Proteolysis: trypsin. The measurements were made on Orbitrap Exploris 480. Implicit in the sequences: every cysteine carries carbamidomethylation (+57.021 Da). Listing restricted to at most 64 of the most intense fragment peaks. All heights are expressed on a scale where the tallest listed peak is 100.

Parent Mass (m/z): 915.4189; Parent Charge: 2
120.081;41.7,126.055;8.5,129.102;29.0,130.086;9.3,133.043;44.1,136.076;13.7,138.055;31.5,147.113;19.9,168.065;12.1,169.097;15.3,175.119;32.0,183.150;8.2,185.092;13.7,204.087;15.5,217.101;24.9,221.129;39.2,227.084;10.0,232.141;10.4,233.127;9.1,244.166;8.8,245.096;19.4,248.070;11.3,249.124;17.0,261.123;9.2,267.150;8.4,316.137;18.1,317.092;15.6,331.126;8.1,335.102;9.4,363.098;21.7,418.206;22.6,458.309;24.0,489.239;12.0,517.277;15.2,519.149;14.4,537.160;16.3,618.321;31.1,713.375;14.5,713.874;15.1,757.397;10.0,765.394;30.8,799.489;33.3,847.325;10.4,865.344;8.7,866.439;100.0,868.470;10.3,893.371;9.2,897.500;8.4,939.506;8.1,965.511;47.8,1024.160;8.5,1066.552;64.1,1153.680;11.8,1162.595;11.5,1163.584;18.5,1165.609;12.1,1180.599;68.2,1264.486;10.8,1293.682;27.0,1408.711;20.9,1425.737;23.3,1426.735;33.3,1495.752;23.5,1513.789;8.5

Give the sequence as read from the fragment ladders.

The precursor's neutral mass is 1828.823 Da, given m/z 915.4189 and charge 2+.

y ions, from the C-terminus, starting at water plus a proton (19.018):
y1 175.119: +156.101 = R
y3 418.206: +243.087 = a mass that would fit D + Q, or E + N, or G + W
y4 517.277: +99.071 = V
y5 618.321: +101.044 = T
y6 765.394: +147.073 = F
y7 866.439: +101.045 = T
y8 965.511: +99.072 = V
y9 1066.552: +101.041 = T
y10 1180.599: +114.047 = N
y11 1293.682: +113.083 = L/I
y12 1408.711: +115.029 = D
y13 1495.752: +87.041 = S
Subtracting the last y ion from MH+: 334.08 = an unassigned stretch

b series, N-terminal end first, starting from the mass of a proton (1.007):
b ion 335.102: +334.095 = an unassigned stretch
b ion 537.160: +202.058 = a mass that would fit A + M, or D + S
b ion 865.344: +328.184 = an unassigned stretch

What the steps support is <334.095>SDLNTVTFTV<243.087>R; they leave the rest open. L = Leu or Ile.

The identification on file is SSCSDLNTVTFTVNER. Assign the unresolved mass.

SSC(cam) accounts for the 334.095 gap (calc. 334.095).
NE accounts for the 243.087 gap (calc. 243.086).
The peptide's calculated mass is 1828.826 Da.

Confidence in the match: confident
Identified fragments:
imm. F 120.081
imm. C(cam) 133.043
y1+ 175.119
internal-TF-CO 221.129
internal-SC 248.070
internal-TF 249.124
b3-H2O+ 317.092
b3+ 335.102
internal-CSD 363.098
y3+ 418.206
y4+ 517.277
b5-H2O+ 519.149
b5+ 537.160
y5+ 618.321
y6+ 765.394
b8-H2O+ 847.325
b8+ 865.344
y7+ 866.439
y8+ 965.511
y9+ 1066.552
y10-H2O+ 1162.595
y10-NH3+ 1163.584
y10+ 1180.599
y11+ 1293.682
y12+ 1408.711
y13+ 1495.752